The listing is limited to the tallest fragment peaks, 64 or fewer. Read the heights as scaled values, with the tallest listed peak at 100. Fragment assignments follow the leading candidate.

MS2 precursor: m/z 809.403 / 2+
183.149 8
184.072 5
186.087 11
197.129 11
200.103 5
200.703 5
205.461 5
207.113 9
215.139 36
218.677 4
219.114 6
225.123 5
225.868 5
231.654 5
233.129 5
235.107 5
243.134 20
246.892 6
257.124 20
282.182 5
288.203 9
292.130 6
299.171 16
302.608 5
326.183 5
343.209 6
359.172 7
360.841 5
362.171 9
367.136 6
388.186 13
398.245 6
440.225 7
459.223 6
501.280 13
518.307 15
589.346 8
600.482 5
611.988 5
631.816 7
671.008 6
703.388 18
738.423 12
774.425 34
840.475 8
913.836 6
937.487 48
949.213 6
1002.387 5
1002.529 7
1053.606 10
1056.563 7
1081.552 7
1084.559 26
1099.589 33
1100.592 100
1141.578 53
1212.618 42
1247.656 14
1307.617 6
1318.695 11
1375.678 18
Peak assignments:
y4+ 518.307
y5+ +A 589.346
y6+ +N 703.388
y7+ +A 774.425
y8+ +Y 937.487
y9+ +F 1084.559
y10+ +G 1141.578
y11+ +A 1212.618
y12+ +Y 1375.678
b2+ +EL 243.134
y4-NH3+ 501.280
b2-H2O+ 225.123
b3-H2O+ 388.186
b4-H2O+ 459.223
a2+ 215.139
internal AN 186.087
internal YA-CO 207.113
internal YA 235.107
internal ANA 257.124
internal YAG 292.130
Match: ELYAGFYANAPFVR [99%]
Mods: none
Molecular formula: C78H108N18O20
Calculated mass: 1616.7987 Da
Matched intensity: 50%
Protein's organism: Chlorobaculum tepidum
Order taken from the database: E1-L2, P11-R14

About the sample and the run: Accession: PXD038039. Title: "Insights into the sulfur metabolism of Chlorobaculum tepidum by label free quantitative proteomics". Organism: Chlorobaculum tepidum TLS. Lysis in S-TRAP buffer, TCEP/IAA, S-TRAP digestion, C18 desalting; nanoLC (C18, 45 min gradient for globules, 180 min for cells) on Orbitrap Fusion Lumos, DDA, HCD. Sample conditions: material: whole cell lysate; time: 40 hours post incubation. Protein digestion was performed with trypsin. Ion dissociation was performed by HCD.